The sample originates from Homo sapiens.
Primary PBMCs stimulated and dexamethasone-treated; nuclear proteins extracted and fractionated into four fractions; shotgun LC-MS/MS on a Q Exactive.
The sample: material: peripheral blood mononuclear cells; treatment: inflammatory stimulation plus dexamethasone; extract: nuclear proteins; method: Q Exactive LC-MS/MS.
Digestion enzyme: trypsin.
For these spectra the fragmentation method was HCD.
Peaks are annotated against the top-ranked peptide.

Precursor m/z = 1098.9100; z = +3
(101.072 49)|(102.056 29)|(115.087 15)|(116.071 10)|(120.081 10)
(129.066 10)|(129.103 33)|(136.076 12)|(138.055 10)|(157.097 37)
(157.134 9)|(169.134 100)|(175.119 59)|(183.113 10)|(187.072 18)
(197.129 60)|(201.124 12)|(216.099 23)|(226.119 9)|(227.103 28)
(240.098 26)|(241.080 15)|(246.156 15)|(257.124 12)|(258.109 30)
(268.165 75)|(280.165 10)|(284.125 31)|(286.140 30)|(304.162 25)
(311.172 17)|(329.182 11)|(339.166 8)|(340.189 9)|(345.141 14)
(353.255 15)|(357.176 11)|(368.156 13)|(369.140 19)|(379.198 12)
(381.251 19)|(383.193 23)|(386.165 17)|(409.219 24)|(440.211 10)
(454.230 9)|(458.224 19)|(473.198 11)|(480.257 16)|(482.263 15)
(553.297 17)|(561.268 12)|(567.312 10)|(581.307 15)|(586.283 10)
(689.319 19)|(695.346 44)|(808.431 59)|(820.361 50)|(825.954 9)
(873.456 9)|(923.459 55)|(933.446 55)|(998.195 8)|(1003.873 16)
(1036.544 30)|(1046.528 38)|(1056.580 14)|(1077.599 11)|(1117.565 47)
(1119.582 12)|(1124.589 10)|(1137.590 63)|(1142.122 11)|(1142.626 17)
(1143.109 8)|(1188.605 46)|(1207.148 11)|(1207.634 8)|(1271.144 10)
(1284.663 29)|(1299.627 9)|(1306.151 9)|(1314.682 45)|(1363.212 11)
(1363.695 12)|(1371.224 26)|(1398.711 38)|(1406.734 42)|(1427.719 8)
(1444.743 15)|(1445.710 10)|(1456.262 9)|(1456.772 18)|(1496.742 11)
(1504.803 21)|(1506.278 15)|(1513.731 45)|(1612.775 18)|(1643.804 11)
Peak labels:
175.119  y1+ +R
304.162  y2+ +E
561.268  y4+ +QE
689.319  y5+ +Q
820.361  y6+ +M
933.446  y7+ +L
1046.528  y8+ +L
1117.565  y9+ +A
1188.605  y10+ +A
1444.743  y12+ +QQ
1643.804  y14+ +AQ
1077.599  y18++
1142.122  y19++ +E
1271.144  y21++ +EE
1314.682  y22++ +S
1371.224  y23++ +L
1406.734  y24++ +A
1456.262  y25++ +V
1504.803  y26++ +P
157.097  b2+ +VG
286.140  b3+ +E
383.193  b4+ +P
482.263  b5+ +V
553.297  b6+ +A
825.954  b15++
1124.589  b21++
458.224  y7-H2O++
586.283  y10-NH3++
1299.627  y11-NH3+
1427.719  y12-NH3+
1306.151  y22-NH3++
129.103  a2+
268.165  internal PVA
284.125  internal GEP
368.156  internal QQE-H2O
381.251  internal PVAL
386.165  internal QQE
101.072  imm(Q)
102.056  imm(E)
1142.626  y19++ isotope
1456.772  y25++ isotope
Leading candidate: VGEPVALSEEERLKLAQQQAALLMQQEER with an M+1 precursor
ID confidence: probable
Modified residues: none
Elemental formula: C140H237N41O48S
Calculated monoisotopic mass: 3292.7085 Da
Explained intensity: 47%
Species: Homo sapiens
Observed mass: 3293.708 Da (M+1 peak)
Order not fixed by the main ion series: V1-G2, R12-L15, A16-Q17, Q26-E27